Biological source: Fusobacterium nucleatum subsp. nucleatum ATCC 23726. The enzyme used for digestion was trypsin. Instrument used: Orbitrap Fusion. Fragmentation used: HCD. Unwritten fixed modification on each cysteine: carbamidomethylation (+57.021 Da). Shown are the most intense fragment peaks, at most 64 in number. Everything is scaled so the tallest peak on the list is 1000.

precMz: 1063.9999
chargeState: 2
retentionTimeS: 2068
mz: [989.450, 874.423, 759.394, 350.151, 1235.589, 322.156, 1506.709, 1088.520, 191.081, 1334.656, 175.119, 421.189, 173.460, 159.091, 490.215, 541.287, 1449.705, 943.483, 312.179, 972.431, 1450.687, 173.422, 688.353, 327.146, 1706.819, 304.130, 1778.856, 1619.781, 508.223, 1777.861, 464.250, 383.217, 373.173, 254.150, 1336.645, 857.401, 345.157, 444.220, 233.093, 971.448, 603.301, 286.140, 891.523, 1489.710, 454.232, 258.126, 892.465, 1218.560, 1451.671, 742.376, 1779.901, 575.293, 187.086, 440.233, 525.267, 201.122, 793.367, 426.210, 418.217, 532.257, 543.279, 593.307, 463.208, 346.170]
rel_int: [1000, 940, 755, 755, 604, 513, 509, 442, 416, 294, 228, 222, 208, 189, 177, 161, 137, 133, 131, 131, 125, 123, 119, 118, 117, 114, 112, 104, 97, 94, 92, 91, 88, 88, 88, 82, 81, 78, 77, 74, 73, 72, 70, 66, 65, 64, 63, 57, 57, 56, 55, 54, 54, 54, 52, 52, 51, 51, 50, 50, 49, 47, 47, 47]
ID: YWASLGDVFVN(deam)DAFGTAHR (very high, 99%)
Modifications: deamidation on N11 | Monoisotopic mass: 2125.9858 Da | Mass error: -0.2 ppm | Intensity explained: 76% | Backbone bonds with an ion: 15 of 18 | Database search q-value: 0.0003 | Source protein: Phosphoglycerate kinase (pgk, Q8RFN7)
Fragment ions: immonium W = 159.09; y1 = 175.12; SL internal = 201.12; WA internal = 258.13; LGD internal = 286.14; y2 = 312.18; a2 = 322.16; WAS-H2O internal = 327.15; WAS internal = 345.16; b2 = 350.15; SLGD internal = 373.17; y3 = 383.22; b3 = 421.19; b4-H2O = 490.22; b4 = 508.22; y5 = 541.29; b5-H2O = 603.30; y6 = 688.35; y7-NH3 = 742.38; y7 = 759.39; y8-NH3 = 857.40; y8 = 874.42; y9-H2O = 971.45; y9-NH3 = 972.43; y9 = 989.45; y10 = 1088.52; y11-NH3 = 1218.56; y11 = 1235.59; y12 = 1334.66; y14 = 1506.71; y15 = 1619.78; y16 = 1706.82; y17 = 1777.86; y17 M+1 = 1778.86